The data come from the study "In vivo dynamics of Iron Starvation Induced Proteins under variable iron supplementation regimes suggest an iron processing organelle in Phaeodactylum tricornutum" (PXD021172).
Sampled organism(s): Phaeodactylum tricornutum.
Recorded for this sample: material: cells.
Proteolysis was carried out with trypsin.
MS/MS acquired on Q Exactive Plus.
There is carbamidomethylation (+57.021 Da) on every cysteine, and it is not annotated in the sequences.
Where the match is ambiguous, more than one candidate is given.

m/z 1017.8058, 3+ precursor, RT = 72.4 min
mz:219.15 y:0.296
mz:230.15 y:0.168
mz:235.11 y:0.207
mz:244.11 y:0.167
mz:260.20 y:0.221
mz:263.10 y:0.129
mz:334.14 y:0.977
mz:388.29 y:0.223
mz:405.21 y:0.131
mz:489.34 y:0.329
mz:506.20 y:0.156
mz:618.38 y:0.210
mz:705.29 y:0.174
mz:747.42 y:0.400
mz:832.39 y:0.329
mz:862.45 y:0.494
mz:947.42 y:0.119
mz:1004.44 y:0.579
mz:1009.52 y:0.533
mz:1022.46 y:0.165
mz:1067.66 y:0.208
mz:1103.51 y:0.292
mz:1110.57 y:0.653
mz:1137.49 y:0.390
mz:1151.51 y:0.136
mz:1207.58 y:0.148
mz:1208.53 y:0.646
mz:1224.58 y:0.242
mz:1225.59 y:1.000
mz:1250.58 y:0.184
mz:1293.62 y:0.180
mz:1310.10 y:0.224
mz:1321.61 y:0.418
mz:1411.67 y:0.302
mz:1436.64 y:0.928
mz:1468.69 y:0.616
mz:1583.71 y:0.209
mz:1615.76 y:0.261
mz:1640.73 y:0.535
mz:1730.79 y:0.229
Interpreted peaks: 260.20 -> y2; 388.29 -> y3; 489.34 -> y4; 618.38 -> y5; 747.42 -> y6; 862.45 -> y7; 1009.52 -> y8; 1110.57 -> y9; 1225.59 -> y10; 1411.67 -> y11; 1468.69 -> y12; 1615.76 -> y13; 1730.79 -> y14; 1310.10 -> y22^2+; 334.14 -> b3; 1022.46 -> b9; 1137.49 -> b10; 1208.53 -> b11; 1321.61 -> b12; 1436.64 -> b13; 1583.71 -> b14; 1640.73 -> b15; 1207.58 -> y10-H2O; 1293.62 -> a12; 230.15 -> internal TK; 235.11 -> internal DF-CO; 244.11 -> internal GW; 263.10 -> internal DF; 506.20 -> internal DFGW
Best match: GEFVGDFRNDAIDFGWDTFDEETKLK
Confidence: almost certain
Modifications: none; Molecular formula: C138H195N33O46; Calculated mass: 3050.3934 Da; Bond coverage: 18 of 25; Species: Phaeodactylum tricornutum; Measured neutral mass: 3050.396 Da; Residues whose order the peaks leave open: G1-F3, G5-N9, L25-K26